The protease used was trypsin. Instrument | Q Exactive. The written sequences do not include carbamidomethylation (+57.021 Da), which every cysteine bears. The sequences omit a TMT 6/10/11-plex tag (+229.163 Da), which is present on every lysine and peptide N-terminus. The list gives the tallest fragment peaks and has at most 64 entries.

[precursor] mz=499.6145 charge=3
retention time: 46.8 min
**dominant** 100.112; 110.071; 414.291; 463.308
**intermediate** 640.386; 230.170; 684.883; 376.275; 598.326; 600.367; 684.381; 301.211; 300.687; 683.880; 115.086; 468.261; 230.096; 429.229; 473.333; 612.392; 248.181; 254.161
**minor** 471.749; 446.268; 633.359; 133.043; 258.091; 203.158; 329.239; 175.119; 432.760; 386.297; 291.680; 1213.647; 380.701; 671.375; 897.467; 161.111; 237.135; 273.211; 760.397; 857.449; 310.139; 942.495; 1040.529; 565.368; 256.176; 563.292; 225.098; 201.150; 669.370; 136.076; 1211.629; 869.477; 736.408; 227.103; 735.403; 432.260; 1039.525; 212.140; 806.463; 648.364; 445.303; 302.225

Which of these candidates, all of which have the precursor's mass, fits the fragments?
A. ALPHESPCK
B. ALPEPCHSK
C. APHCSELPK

Answer: B (ALPEPCHSK).

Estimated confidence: firm, 99%
Ions assigned: 110.071 [H immonium]; 414.291 [b2+]; 463.308 [y2+]; 640.386 [b4+]; 230.170 [cleaved tag]; 376.275 [y1+]; 600.367 [y3+]; 300.687 [y3++]; 230.096 [int(PC-CO)]; 429.229 [y5++]; 612.392 [a4+]; 133.043 [C(cam) immonium]; 258.091 [int(PC)]; 386.297 [a2+]; 291.680 [y3-H2O++]; 380.701 [y4++]; 897.467 [b6+]; 273.211 [a1+]; 760.397 [y4+]; 857.449 [y5+]; 225.098 [int(HS)]; 869.477 [a6+]; 227.103 [int(PE)]